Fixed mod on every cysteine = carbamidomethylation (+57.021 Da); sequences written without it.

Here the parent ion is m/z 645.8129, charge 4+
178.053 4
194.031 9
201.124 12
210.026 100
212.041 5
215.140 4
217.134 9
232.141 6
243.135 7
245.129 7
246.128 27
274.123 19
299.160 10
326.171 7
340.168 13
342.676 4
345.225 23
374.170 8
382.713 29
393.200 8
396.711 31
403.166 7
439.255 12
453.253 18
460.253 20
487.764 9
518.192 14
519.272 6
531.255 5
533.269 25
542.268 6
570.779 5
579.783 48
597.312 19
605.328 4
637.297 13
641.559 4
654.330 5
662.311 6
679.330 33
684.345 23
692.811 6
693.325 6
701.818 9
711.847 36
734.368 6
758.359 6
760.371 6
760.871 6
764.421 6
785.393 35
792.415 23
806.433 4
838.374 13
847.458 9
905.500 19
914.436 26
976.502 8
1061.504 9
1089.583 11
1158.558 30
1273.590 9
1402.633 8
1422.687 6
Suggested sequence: VGNDRHLICIEDPFETSHDLGR [0.99]
PTMs: only the fixed ones | Elemental formula: C109H170N34O37S | Intensity explained: 73% | Bonds covered: 16 of 21 | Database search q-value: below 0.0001 | Precursor neutral mass: 2579.222 Da | Residues the ladder does not order: V1-R5, G21-R22
Ions assigned: 215.140 int IE-CO, 217.134 int PF-CO, 232.141 y2, 243.135 int IE, 245.129 int PF, 246.128 int IC-CO, 274.123 int IC, 299.160 y5++, 340.168 b6++, 342.676 y6++, 345.225 y3, 374.170 int PFE, 393.200 y7++, 396.711 b7++, 403.166 int CIE, 453.253 b8++, 460.253 y4, 518.192 int CIED, 531.255 y9++, 533.269 b9++, 542.268 b5, 570.779 y10-H2O++, 579.783 y10++, 597.312 y5, 637.297 y11++, 641.559 prec-NH3++++, 654.330 b11++, 679.330 b6, 684.345 y6, 692.811 y12-H2O++, 701.818 y12++, 711.847 b12++, 758.359 y13++, 760.371 b13++, 760.871 b13++ isotope, 764.421 a7, 785.393 y7, 792.415 b7, 838.374 y14++, 905.500 b8, 914.436 y8, 1061.504 y9, 1158.558 y10, 1273.590 y11, 1402.633 y12, 1422.687 b12

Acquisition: The sample analysed here came from Arabidopsis thaliana. Anti-myc or anti-GFP magnetic bead IP from flower extracts, formaldehyde crosslinking in some; trypsin digestion; nanoLC-MS/MS on Q Exactive+ or TripleTOF 5600; spectral count quantification. Digestion: trypsin.